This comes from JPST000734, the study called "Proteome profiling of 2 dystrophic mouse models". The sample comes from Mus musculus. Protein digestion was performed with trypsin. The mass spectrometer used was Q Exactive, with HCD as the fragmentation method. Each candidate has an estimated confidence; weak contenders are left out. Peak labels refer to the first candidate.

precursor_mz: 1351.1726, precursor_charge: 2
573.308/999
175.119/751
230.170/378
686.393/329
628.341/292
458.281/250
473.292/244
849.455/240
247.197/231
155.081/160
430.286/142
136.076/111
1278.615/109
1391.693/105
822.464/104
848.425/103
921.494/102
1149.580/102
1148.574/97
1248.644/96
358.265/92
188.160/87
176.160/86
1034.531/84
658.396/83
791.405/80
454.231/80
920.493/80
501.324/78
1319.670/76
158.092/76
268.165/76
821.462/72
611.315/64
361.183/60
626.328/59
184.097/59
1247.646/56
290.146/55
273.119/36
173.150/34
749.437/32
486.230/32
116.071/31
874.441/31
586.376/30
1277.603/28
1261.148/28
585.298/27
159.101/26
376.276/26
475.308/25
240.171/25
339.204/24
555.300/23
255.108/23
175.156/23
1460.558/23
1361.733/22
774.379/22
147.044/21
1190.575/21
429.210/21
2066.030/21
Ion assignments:
- y1, 175.119
- y2, 290.146
- y3, 361.183
- y6, 628.341
- y7, 791.405
- b1, 458.281
- b2, 573.308
- b3, 686.393
- b4, 849.455
- b5, 920.493
- b6, 1034.531
- b7, 1148.574
- b8, 1247.646
- y1-NH3, 158.092
- y2-NH3, 273.119
- y6-NH3, 611.315
- y7-NH3, 774.379
- y8-CH4SO, 874.441
- y12-CH4SO, 1190.575
- b2-H2O, 555.300
- a1, 430.286
- a3, 658.396
- a4, 821.462
- int(PG), 155.081
- int(PGI), 268.165
- int(PGIA), 339.204
- int(PGIAD), 454.231
- immonium Y, 136.076
- cleaved tag, 230.170
- b7 isotope, 1149.580
Ranked matches:
1. (+229.16)-K(+100.02)DLYANNVLSGGTTM(+15.99)YPGIADR	90%
Precursor mass error: +1.4 ppm; Matched intensity: 70%; Bonds covered: 13 of 21; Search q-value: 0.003; Residues whose order the peaks leave open: L9-M15, P17-I19